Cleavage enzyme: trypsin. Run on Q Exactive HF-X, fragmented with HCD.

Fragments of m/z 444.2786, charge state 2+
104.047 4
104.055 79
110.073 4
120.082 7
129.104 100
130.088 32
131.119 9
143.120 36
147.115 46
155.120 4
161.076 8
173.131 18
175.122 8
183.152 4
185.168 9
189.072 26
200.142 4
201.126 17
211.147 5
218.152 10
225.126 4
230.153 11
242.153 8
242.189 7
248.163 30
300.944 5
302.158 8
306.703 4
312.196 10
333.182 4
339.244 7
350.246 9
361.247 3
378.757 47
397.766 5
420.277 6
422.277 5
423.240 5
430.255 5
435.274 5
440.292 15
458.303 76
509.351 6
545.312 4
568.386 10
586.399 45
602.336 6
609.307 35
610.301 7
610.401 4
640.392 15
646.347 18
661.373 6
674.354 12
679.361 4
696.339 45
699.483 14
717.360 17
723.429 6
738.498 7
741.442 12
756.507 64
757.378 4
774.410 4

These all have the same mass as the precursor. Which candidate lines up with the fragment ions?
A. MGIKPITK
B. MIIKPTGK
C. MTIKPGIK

Chosen: A (MGIKPITK). The b and y ion matches total 14 for A, 4 for B and 4 for C.

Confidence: 0.99
Peak identities:
  129.104 y1-H2O
  104.055 M immonium
  458.303 y4
  756.507 y7
  378.757 y7++
  147.115 y1
  586.399 y5
  130.088 y1-NH3
  248.163 y2
  189.072 b2
  440.292 y4-H2O
  640.392 b6
  699.483 y6
  741.442 b7
  230.153 y2-H2O
  312.196 PIT internal
  568.386 y5-H2O
  350.246 y6++
  161.076 a2
  302.158 b3
  242.189 IK internal
  339.244 IKP internal
  738.498 y7-H2O
  723.429 b7-H2O
  435.274 p-H2O++
  211.147 PI internal
  430.255 b4
  183.152 PI-CO internal
  361.247 y3